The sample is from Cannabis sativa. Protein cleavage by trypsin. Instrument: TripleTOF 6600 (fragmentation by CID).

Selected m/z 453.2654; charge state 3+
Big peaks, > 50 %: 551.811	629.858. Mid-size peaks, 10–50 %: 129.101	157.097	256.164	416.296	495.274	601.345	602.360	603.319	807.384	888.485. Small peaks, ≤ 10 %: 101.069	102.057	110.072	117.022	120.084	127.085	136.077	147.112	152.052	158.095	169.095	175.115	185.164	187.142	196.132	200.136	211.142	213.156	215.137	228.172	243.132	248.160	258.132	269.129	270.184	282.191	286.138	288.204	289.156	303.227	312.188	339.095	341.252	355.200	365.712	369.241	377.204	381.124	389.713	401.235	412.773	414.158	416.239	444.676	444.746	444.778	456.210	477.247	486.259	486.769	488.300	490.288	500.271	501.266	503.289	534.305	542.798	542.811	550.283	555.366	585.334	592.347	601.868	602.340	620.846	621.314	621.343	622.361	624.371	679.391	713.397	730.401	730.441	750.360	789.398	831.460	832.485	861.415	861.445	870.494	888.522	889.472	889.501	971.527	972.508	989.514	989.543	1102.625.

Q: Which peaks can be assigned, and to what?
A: 147.112 (y1 +K) | 416.296 (y3 +IR) | 602.360 (y5 +GE) | 365.712 (y6²⁺ +Q) | 831.460 (y7 +T) | 416.239 (y7²⁺) | 888.485 (y8 +G) | 444.746 (y8²⁺) | 989.543 (y9 +T) | 495.274 (y9²⁺) | 1102.625 (y10 +L) | 551.811 (y10²⁺) | 601.345 (y11²⁺ +V) | 401.235 (y11³⁺) | 629.858 (y12²⁺ +G) | 157.097 (b2 +VG) | 256.164 (b3 +V) | 200.136 (y3-NH3²⁺) | 585.334 (y5-NH3) | 713.397 (y6-NH3) | 971.527 (y9-H2O) | 972.508 (y9-NH3) | 486.259 (y9-H2O²⁺) | 542.811 (y10-H2O²⁺) | 592.347 (y11-H2O²⁺) | 620.846 (y12-H2O²⁺) | 621.343 (y12-NH3²⁺) | 129.101 (a2) | 228.172 (a3) | 679.391 (parent²⁺) | 187.142 (internal LT-CO) | 215.137 (internal LT) | 243.132 (internal EI) | 101.069 (imm. Q)

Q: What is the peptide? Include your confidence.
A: VGVLTGTQGEIRK
ID confidence: 0.99
Lower-ranked matches: none in contention